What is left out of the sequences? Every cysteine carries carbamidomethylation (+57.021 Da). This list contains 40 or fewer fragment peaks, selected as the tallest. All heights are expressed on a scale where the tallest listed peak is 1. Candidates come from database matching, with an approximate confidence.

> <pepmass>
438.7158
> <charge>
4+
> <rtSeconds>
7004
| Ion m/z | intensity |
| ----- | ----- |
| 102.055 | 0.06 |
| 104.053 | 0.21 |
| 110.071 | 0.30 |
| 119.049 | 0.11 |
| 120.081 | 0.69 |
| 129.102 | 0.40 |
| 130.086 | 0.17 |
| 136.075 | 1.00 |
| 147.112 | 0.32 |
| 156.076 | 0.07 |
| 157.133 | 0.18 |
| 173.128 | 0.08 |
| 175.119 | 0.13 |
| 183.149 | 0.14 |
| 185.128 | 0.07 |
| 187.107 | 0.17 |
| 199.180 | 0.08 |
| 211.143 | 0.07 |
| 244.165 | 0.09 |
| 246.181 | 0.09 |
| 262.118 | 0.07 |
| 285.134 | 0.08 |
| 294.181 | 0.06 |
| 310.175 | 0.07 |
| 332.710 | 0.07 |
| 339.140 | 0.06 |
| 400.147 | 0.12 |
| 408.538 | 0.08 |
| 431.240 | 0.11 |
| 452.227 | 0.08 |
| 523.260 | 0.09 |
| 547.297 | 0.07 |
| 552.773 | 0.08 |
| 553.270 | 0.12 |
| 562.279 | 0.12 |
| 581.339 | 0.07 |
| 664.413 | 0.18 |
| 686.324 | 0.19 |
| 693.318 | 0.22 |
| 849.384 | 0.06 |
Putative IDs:
1. YSNHIAYPIMMHFK (confidence 99%)
PTMs: none
Share of listed intensity explained: 72%
Cleavages seen: 7 of 13
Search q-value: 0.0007
Precursor neutral mass: 1750.834 Da
Peak labels:
104.053 → immonium M
110.071 → immonium H
120.081 → immonium F
129.102 → y1-H2O
130.086 → y1-NH3
136.075 → immonium Y
147.112 → y1
157.133 → internal IA-CO
183.149 → internal PI-CO
185.128 → internal IA
211.143 → internal PI
285.134 → internal HF
294.181 → y2
339.140 → internal SNH
400.147 → internal MMH
431.240 → y3
452.227 → y7++
562.279 → y4
686.324 → b6
693.318 → y5
849.384 → b7

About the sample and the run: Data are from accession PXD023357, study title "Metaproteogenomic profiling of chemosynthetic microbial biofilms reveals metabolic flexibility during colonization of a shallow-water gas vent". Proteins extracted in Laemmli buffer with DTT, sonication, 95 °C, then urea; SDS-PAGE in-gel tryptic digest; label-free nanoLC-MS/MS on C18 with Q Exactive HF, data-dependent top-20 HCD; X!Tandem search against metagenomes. Sample details: organism: microbial mat metagenome (Epsilon- and Gammaproteobacteria); material: filamentous microbial biofilm; setting: shallow-water marine gas vent, about 3 m depth; extract: total protein, Laemmli buffer and urea, in-gel trypsin digest; method: label-free nanoLC-MS/MS, C18, Q Exactive HF, data-dependent acquisition. Digestion enzyme: trypsin.